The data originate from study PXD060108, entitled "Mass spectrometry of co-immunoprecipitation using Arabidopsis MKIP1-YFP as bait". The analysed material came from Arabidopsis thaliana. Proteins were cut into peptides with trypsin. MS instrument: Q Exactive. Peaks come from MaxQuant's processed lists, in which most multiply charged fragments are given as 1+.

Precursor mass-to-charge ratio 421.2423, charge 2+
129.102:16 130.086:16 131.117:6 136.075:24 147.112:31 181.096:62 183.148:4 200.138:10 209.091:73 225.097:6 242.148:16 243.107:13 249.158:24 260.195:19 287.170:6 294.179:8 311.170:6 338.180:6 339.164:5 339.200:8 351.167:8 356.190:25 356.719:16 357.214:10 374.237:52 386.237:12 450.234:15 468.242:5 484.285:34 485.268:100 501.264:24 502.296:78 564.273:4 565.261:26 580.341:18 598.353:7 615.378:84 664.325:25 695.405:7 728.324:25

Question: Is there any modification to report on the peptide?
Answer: None to report.

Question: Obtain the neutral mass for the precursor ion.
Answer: Result 840.470 Da; calc: (m/z − 1.00728) × 2.

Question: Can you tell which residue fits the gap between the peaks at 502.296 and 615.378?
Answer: The step is 113.082; leucine or isoleucine (L/I) has residue mass 113.084 and matches it.

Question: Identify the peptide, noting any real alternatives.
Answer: EPIQNIK
Confidence in the match: confident

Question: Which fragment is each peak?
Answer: 129.102 = y_1-H2O, 130.086 = y_1-NH3, 147.112 = y_1, 209.091 = b_2-H2O, 242.148 = IQ internal, 243.107 = QN internal, 260.195 = y_2, 339.200 = PIQ internal, 356.190 = IQN internal, 356.719 = y_6++, 357.214 = y_3-NH3, 374.237 = y_3, 450.234 = b_4-H2O, 468.242 = b_4, 484.285 = y_4-H2O, 485.268 = y_4-NH3, 502.296 = y_4, 564.273 = b_5-H2O, 565.261 = b_5-NH3, 598.353 = y_5-NH3, 615.378 = y_5, 695.405 = y_6-NH3

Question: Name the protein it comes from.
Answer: Lipoxygenase 2, chloroplastic (LOX2, P38418), residues 68 to 74 (other genes whose proteins hold it: 4).

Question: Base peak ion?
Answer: The peak at m/z 485.268 belongs to y_4-NH3, i.e. the last 4 residues (QNIK), charge 1+ after loss of ammonia.